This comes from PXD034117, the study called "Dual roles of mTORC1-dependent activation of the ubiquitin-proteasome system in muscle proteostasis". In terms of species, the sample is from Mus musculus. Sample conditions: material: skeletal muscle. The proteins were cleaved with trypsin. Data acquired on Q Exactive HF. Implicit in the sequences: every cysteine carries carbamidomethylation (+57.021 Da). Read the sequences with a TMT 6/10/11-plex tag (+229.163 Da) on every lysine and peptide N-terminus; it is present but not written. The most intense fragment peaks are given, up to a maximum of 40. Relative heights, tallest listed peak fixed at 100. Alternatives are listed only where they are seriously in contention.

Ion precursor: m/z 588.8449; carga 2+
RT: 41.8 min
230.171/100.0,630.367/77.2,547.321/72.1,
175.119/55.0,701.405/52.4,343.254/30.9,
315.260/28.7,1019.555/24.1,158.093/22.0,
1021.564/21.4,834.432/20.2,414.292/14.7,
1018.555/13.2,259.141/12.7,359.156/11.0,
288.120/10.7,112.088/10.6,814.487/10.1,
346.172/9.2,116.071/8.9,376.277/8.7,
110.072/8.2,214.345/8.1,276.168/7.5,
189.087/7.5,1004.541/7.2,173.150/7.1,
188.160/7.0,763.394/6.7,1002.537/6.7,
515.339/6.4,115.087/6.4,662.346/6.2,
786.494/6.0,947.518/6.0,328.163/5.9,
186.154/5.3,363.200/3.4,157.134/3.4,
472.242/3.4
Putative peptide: IATDALSTR
Certainty: confident, 99%
Competing matches: nothing close
Modified residues: only the fixed ones
Monoisotopic mass: 1175.6713 Da
Intensity explained: 79%
Cleavages seen: 8 of 8
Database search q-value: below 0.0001
Protein match: Mast cell carboxypeptidase A (Cpa3, P15089)
Measured neutral mass: 1175.675 Da
Explained peaks: 112.088: imm R-NH3 | 158.093: y1-NH3 | 175.119: y1 | 189.087: internal-ST | 230.171: tag ion | 259.141: y2-NH3 | 276.168: y2 | 288.120: internal-ATD | 315.260: a1 | 343.254: b1 | 346.172: y3-NH3 | 359.156: internal-ATDA | 363.200: y3 | 414.292: b2 | 515.339: b3 | 547.321: y5 | 630.367: b4 | 662.346: y6 | 701.405: b5 | 763.394: y7 | 786.494: a6 | 814.487: b6 | 834.432: y8